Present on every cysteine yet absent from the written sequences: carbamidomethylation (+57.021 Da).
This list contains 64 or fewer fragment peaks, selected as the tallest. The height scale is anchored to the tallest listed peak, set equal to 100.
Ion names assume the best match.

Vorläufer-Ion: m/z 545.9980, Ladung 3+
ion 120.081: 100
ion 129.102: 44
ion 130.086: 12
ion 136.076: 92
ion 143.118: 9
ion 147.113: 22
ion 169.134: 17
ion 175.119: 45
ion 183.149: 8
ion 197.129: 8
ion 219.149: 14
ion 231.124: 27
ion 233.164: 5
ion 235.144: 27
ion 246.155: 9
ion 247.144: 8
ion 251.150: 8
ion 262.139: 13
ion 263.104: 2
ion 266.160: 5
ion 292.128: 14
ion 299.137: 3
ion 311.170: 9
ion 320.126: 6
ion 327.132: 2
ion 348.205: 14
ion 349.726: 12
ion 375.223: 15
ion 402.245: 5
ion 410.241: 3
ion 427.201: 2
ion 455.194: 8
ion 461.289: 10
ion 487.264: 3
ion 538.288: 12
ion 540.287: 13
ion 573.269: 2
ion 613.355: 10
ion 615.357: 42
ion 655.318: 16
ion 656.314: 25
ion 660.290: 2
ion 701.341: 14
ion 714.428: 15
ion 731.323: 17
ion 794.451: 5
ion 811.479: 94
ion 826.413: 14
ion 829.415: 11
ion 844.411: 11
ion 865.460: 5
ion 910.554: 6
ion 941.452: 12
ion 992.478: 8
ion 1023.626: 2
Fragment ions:
y1: 175.119
b2: 266.160
int. PVN: 311.170
int. HPL: 348.205
y3: 402.245
int. VPVN: 410.241
int. PLHL: 461.289
b5: 613.355
y5: 615.357
y6: 714.428
y7-NH3: 794.451
y7: 811.479
y8: 910.554
y9: 1023.626
Peptide: KHPLHLVPVNVINR [99%]
Modified residues: none
Elemental formula: C75H126N24O17
Monoisotopic mass: 1634.9733 Da
Precursor error: -0.7 ppm
Bond coverage: 8 of 13
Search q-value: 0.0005
Order not fixed by the main ion series: K1-H2, P3-H5, N10-V11, I12-N13

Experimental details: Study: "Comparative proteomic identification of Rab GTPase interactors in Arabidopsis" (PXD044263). The sample derives from Arabidopsis thaliana. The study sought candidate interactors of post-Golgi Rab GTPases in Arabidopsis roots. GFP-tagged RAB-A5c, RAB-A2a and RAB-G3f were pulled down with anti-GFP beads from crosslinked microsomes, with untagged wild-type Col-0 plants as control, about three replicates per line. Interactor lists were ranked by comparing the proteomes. Sample conditions: strain: Col-0; material: roots; treatment: naphthyl acetic acid; dose: 5 µM; time: 3 days after treatment (17 days growth); medium: 0.3x Murashige and Skoog, 1% sucrose, liquid; extract: anti-GFP co-immunoprecipitation of crosslinked microsomes. The digest was prepared with trypsin. Analysis was carried out on Q Exactive.